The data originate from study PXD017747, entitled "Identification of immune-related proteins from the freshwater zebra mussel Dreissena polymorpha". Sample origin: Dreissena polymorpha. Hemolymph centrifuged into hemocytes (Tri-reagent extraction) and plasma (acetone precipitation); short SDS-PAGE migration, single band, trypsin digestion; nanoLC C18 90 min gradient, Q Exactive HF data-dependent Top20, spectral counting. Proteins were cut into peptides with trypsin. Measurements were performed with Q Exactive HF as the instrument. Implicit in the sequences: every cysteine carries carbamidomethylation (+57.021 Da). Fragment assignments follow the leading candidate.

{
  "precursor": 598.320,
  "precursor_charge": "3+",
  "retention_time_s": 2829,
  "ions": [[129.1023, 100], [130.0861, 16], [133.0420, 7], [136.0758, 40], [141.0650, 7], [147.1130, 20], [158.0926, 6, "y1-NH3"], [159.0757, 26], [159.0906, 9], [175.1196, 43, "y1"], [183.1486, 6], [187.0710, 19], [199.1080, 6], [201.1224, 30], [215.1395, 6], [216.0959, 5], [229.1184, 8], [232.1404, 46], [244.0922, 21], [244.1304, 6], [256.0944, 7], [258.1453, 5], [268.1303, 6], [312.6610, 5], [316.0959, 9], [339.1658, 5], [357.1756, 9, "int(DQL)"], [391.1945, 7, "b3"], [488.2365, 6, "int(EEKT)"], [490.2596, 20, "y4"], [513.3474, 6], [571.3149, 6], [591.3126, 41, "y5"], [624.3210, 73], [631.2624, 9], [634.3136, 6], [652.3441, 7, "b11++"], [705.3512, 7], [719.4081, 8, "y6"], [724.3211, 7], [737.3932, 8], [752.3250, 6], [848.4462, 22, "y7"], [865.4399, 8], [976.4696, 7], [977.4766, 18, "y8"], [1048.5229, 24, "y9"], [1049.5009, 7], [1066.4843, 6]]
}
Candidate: KFDQLLAEEKTVSER (99%)
Monoisotopic mass: 1791.9367 Da | Share of listed intensity explained: 27% | Cleavages seen: 8 of 14 | Source protein: Myosin motor domain-containing protein (DPMN_026642, A0A9D4RDQ0) | Species: Dreissena polymorpha | Observed mass: 1791.938 Da | Residues whose order the peaks leave open: K1-D3, Q4-L6, V12-E14